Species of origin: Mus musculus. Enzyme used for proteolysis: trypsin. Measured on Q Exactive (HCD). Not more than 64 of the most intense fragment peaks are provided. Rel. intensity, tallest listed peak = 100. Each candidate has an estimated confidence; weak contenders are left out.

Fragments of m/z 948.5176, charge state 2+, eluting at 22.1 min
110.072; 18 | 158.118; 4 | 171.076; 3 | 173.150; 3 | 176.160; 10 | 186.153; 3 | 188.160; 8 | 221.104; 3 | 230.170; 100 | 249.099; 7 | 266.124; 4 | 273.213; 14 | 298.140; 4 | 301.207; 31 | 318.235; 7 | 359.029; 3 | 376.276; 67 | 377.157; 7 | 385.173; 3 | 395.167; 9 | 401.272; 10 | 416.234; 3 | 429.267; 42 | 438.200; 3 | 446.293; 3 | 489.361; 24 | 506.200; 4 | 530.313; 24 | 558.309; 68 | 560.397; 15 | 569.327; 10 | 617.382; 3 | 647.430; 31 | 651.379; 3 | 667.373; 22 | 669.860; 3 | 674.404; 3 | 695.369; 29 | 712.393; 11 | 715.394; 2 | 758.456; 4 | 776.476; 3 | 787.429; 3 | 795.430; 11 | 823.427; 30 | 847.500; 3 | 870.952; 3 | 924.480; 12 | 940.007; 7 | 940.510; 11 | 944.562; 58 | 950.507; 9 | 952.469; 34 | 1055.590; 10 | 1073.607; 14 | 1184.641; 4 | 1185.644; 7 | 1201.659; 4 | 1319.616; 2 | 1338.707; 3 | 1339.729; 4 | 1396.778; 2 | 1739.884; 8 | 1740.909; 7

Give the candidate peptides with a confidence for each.
* (tmt)-AQEHQEPAESALK(tmt) [0.99]

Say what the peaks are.
immonium H (110.072), intact tag (230.170), int. HQ (266.124), a1 (273.213), int. EPA (298.140), b1 (301.207), y1 (376.276), int. QEH-18 (377.157), int. PAES (385.173), int. QEH (395.167), a2 (401.272), b2 (429.267), y2 (489.361), a3 (530.313), b3 (558.309), y3 (560.397), y4 (647.430), a4 (667.373), y10^2 (669.860), b4 (695.369), y5-18 (758.456), y5 (776.476), a5 (795.430), b5 (823.427), a6 (924.480), prec-17^2 (940.007), prec-17^2 13C (940.510), y7 (944.562), b6 (952.469), y8-18 (1055.590), y8 (1073.607), y9-17 (1184.641), y9 (1201.659), b10-17 (1319.616)

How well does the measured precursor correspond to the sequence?
The calculated m/z comes out at 948.5150, for an error of +2.7 ppm.

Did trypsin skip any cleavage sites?
Count: 0.